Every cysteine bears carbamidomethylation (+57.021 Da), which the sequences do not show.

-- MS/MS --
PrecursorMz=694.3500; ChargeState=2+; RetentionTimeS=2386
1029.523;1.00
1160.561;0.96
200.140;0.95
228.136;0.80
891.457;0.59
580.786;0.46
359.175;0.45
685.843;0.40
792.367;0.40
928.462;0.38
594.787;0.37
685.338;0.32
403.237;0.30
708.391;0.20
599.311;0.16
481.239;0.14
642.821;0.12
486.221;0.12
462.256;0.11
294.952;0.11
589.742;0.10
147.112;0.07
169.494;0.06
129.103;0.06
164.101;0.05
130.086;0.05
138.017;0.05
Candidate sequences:
1) NLMTSEIHN(deam)TVK: 99%
PTMs: deamidation on N9; Molecular formula: C58H98N16O21S; Calculated monoisotopic mass: 1386.6813 Da; Precursor mass error: +3.0 ppm; Intensity explained: 70%; Organism: Homo sapiens
Peak assignments:
* 147.112 = y_1
* 462.256 = y_4
* 599.311 = y_5
* 928.462 = y_8
* 1029.523 = y_9
* 1160.561 = y_10
* 580.786 = y_10++
* 228.136 = b_2
* 359.175 = b_3
* 129.103 = y_1-H2O
* 130.086 = y_1-NH3
* 200.140 = a_2
* 685.338 = precursor-H2O++
* 685.843 = precursor-NH3++

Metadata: The sample is from Homo sapiens. Protease for the digest: trypsin. These are HCD spectra.